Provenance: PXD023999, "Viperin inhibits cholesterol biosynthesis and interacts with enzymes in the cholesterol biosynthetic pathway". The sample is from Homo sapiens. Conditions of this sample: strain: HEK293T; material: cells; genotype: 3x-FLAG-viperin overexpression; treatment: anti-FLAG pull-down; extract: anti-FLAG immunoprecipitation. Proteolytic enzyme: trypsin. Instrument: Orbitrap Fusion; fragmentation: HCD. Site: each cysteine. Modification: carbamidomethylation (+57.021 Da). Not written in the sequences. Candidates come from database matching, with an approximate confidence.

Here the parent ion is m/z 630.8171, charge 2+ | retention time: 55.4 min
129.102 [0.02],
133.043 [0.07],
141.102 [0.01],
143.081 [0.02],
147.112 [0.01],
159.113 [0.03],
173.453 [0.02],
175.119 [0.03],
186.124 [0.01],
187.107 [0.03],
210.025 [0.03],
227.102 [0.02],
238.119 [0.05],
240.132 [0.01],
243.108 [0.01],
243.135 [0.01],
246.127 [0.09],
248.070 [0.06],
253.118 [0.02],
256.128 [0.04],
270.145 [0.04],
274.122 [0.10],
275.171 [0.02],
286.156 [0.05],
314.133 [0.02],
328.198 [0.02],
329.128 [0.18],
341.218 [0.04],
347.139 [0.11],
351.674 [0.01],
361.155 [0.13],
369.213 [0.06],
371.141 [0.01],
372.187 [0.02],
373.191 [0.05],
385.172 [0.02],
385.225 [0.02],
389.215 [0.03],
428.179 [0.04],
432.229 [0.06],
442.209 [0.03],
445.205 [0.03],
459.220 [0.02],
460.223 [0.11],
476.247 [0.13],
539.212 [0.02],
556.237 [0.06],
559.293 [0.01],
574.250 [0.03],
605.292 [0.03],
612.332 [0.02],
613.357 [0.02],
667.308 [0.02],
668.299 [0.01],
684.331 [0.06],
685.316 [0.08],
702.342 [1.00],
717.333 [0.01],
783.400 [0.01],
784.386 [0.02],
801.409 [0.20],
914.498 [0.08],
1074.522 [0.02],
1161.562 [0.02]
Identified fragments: 147.112 = y1, 275.171 = y2, 389.215 = y3, 476.247 = y4, 605.292 = y5, 702.342 = y6, 351.674 = y6²⁺, 801.409 = y7, 914.498 = y8, 1074.522 = y9, 1161.562 = y10, 187.107 = b2, 347.139 = b3, 460.223 = b4, 559.293 = b5, 129.102 = y1-H2O, 372.187 = y3-NH3, 459.220 = y4-NH3, 684.331 = y6-H2O, 685.316 = y6-NH3, 783.400 = y7-H2O, 784.386 = y7-NH3, 329.128 = b3-H2O, 442.209 = b4-H2O, 159.113 = a2, 432.229 = a4, 227.102 = int(PE), 243.108 = int(NQ), 246.127 = int(CL-CO), 248.070 = int(SC), 274.122 = int(CL), 314.133 = int(PES), 361.155 = int(SCL), 373.191 = int(CLV), 428.179 = int(PESN), 556.237 = int(PESNQ), 133.043 = Imm-C(cam)
Interpretation: VSCLVPESNQK 0.99
Formula: C52H89N15O19S
Precursor mass error: +1.3 ppm
Share of listed intensity explained: 81%
Bonds covered: 10 of 10
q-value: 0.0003
Residues whose order the peaks leave open: none